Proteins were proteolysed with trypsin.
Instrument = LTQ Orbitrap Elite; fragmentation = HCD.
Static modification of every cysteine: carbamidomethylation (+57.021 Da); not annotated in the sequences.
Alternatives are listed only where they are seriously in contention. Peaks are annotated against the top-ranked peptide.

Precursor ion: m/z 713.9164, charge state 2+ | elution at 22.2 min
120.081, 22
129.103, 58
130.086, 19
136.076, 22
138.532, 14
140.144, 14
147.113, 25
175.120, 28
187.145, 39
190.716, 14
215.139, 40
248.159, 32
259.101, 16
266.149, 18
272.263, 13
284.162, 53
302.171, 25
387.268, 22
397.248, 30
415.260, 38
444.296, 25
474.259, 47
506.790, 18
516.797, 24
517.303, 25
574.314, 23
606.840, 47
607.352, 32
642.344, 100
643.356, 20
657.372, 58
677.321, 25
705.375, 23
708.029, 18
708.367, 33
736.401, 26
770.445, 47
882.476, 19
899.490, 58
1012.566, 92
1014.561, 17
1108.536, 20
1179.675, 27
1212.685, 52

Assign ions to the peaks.
147.11 (y1); 248.16 (y2); 474.26 (y4); 642.34 (y6); 770.45 (y7); 899.49 (y8); 1012.57 (y9); 506.79 (y9^2); 1212.69 (y11); 606.84 (y11^2); 215.14 (b2); 302.17 (b3); 415.26 (b4); 657.37 (b6); 1179.68 (b11); 129.10 (y1-H2O); 130.09 (y1-NH3); 284.16 (b3-H2O); 397.25 (b4-H2O); 517.30 (b10-NH3^2); 187.15 (a2); 266.15 (internal-PAP)

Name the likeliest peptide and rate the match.
ITSIIEKPAPETK, probability 0.90

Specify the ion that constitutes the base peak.
m/z 642.344 is assigned as y6, that is, the last 6 residues (PAPETK), charge 1+.

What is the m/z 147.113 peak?
The ion observed at m/z 147.113 is y1. It represents the last residue (K), charge 1+.

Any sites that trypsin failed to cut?
Zero.

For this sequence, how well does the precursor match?
Calculated m/z 713.9112 implies an error of +7.2 ppm.